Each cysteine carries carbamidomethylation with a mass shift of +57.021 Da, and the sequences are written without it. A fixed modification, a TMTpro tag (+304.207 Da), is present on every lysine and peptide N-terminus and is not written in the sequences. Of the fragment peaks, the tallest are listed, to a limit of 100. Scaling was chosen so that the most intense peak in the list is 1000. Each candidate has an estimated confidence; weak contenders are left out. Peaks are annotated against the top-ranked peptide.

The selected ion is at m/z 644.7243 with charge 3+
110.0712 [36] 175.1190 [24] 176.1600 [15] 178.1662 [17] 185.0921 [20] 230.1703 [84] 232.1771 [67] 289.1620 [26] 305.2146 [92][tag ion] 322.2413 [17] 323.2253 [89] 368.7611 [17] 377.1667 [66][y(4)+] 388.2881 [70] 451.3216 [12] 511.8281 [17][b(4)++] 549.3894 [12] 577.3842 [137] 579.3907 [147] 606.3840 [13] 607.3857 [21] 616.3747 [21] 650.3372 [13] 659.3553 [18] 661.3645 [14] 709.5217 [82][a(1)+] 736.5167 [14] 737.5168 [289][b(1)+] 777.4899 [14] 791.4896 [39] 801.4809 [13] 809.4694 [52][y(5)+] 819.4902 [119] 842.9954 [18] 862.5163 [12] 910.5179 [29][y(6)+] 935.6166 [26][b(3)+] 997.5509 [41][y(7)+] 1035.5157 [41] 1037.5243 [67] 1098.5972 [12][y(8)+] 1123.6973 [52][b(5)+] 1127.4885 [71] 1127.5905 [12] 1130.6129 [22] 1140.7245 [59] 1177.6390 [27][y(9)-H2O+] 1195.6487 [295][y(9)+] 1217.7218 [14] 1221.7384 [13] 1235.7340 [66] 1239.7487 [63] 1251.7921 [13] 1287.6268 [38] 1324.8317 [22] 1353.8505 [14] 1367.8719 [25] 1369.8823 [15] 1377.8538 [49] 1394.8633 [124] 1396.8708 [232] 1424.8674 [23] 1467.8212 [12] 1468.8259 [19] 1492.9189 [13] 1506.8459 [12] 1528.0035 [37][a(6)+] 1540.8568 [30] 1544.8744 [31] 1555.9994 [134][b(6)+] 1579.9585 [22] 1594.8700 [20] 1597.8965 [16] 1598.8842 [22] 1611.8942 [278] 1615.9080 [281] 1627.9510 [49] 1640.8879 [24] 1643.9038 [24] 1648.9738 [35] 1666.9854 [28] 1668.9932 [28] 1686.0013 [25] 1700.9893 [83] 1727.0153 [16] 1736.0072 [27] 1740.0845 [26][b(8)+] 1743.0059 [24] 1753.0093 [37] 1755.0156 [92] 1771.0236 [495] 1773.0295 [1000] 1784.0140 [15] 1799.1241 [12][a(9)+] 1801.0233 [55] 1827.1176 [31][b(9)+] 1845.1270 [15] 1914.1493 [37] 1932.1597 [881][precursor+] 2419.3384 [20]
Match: KPTSTKPSSS [99%]
Chemical formula: C66[13C]21H149N15[15N]6O26
Calculated monoisotopic mass: 1931.1509 Da
Error: +0.1 ppm
Bond coverage: 8 of 9
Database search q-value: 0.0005
Protein's organism: Rattus norvegicus
Observed mass: 1931.151 Da
Termini: one end was not made by the enzyme

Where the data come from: The sample material stems from Rattus norvegicus. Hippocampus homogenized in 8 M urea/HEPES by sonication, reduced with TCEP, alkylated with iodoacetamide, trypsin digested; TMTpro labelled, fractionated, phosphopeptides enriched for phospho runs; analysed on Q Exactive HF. The sample: material: hippocampus; time: aged (70 weeks old at start); tmt mix: ethanol gavage and water gavage rats; fraction: 5. Enzyme used for proteolysis: trypsin. Instrument used: Q Exactive HF.